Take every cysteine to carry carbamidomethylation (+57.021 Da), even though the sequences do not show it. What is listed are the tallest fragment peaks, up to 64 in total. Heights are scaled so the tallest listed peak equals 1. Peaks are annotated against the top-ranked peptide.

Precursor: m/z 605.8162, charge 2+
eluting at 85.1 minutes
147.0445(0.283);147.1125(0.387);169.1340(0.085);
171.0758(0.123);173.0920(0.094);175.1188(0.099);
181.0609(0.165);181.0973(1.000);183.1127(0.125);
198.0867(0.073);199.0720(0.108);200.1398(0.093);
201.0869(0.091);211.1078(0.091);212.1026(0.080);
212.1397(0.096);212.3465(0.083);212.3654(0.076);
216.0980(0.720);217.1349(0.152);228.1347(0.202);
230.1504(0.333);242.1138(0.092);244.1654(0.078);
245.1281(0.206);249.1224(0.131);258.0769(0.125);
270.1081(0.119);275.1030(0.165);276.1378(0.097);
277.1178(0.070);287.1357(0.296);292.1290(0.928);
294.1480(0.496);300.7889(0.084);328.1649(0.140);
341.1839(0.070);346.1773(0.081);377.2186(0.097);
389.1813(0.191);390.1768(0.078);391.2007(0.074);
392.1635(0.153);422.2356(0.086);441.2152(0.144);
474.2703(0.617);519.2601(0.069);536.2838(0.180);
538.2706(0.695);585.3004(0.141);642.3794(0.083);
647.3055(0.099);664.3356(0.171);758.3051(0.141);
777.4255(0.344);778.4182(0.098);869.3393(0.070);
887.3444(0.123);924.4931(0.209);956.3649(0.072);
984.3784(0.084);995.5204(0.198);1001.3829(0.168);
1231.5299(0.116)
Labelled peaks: 147.11 y1, 422.24 y3, 536.28 y4, 664.34 y5, 777.43 y6, 924.49 y7, 995.52 y8, 216.10 b2, 287.14 b3, 519.26 y4-NH3, 647.31 y5-NH3, 198.09 b2-H2O, 199.07 b2-NH3, 270.11 b3-NH3, 390.18 int QNF
Leading candidate: TNAFLQNFQK
Estimated confidence: 0.99
Other possibilities: none found
Chemical formula: C55H83N15O16; Error: +3.0 ppm; Intensity explained: 26%; Neutral mass: 1209.618 Da; Residues the ladder does not order: T1-N2, F8-Q9

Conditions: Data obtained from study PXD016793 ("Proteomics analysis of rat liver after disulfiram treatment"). This one is from Rattus norvegicus. Experimental condition: strain: Sprague-Dawley; material: liver; treatment: disulfiram; dose: 100 mg/kg body weight; medium: standard diet; time: 12 weeks. Protease for the digest: trypsin. For these measurements the instrument was Q Exactive and fragmentation was done by HCD.